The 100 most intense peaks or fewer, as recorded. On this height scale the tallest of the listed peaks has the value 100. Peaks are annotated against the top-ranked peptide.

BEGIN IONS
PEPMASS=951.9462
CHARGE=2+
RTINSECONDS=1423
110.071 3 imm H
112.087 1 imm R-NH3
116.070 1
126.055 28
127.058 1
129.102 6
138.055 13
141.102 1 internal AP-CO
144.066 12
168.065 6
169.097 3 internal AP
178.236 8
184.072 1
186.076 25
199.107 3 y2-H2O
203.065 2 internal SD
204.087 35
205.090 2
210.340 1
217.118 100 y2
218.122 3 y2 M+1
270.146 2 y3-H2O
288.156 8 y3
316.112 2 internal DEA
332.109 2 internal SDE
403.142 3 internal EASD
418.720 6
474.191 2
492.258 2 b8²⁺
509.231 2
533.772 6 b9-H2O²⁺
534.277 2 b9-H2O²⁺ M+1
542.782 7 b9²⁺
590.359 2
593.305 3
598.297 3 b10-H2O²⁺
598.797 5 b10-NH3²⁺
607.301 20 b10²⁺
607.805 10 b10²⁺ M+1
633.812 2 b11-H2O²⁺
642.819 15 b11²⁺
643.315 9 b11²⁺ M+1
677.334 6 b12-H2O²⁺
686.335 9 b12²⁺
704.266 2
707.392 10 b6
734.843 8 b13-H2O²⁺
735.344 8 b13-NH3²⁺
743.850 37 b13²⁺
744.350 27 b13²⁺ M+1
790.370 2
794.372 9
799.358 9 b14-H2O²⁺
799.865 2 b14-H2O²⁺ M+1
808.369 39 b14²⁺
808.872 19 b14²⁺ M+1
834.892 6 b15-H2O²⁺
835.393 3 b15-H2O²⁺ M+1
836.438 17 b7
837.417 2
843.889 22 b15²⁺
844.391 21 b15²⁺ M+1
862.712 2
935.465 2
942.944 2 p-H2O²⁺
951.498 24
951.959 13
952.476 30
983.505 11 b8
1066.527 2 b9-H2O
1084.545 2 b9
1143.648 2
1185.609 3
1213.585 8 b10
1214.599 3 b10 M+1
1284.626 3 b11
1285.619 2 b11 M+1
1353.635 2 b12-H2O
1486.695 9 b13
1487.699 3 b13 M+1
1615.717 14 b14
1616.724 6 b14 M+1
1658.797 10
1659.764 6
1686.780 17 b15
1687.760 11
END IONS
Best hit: IVRNSHEFTEASDEAPT - very strong, 99%
Mods: none; Calculated monoisotopic mass: 1901.8755 Da; Share of listed intensity explained: 67%; Bonds covered: 10 of 16; Protein match: Allergen Cr-PI (LOC103514781, A0A1S4EI64); Location: 835-851; Species: Diaphorina citri; Measured neutral mass: 1901.878 Da; Order not fixed by the main ion series: I1-H6, P16-T17

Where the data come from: The sample was obtained from Diaphorina citri. The peptides were analyzed without enzymatic digestion. The instrument was Orbitrap Fusion Lumos.